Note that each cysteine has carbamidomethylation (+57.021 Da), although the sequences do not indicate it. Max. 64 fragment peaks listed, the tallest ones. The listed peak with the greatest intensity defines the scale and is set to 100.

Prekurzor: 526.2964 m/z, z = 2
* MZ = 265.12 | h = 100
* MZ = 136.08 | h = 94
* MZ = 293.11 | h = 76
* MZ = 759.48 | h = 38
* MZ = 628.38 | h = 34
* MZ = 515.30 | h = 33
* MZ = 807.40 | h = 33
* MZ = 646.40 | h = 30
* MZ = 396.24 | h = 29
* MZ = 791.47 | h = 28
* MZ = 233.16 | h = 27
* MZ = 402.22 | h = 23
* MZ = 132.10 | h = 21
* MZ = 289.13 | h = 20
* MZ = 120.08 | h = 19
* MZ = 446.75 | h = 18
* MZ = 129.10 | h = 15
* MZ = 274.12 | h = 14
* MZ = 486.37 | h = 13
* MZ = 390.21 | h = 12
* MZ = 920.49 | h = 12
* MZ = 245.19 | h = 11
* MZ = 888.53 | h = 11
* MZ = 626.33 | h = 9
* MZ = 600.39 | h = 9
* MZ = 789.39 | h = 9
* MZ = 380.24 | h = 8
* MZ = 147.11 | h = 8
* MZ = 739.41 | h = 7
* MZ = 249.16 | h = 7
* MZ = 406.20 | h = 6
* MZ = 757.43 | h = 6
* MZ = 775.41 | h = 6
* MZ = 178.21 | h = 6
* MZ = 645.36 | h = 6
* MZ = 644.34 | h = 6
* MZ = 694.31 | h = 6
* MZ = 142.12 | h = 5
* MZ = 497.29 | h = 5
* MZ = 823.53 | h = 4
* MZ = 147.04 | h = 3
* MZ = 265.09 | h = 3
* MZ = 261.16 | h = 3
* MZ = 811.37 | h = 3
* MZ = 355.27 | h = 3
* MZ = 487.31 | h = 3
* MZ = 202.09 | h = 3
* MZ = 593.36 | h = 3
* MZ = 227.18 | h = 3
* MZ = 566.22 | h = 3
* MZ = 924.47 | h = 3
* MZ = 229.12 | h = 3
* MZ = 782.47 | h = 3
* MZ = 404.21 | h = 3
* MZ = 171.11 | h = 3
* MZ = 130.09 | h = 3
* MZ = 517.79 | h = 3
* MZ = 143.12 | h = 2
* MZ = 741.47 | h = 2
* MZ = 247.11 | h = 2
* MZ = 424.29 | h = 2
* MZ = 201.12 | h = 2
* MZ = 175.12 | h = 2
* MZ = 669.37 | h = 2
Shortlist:
* YEICKLLL (firm)
Modifications: only the fixed ones; Error: -0.1 ppm; Matched intensity: 64%; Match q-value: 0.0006; Neutral mass: 1050.578 Da; Order not fixed by the main ion series: none
What each peak is: 132.10 y(1); 136.08 Y immonium; 227.18 y(2)-H2O; 245.19 y(2); 265.12 a(2); 274.12 int. IC; 289.13 int. CK; 293.11 b(2); 355.27 int. KLL; 380.24 y(6)++; 402.22 int. ICK; 404.21 b(6)++; 406.20 b(3); 486.37 y(4); 515.30 int. ICKL; 517.79 p-NH3++; 566.22 b(4); 646.40 y(5); 694.31 b(5); 759.48 y(6); 789.39 b(6)-H2O; 807.40 b(6); 888.53 y(7); 920.49 b(7)

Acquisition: Sample conditions: run type: standard; material: synthetic tryptic peptide pool. Instrument: Orbitrap Fusion ETD, HCD. The peptides are synthetic standards.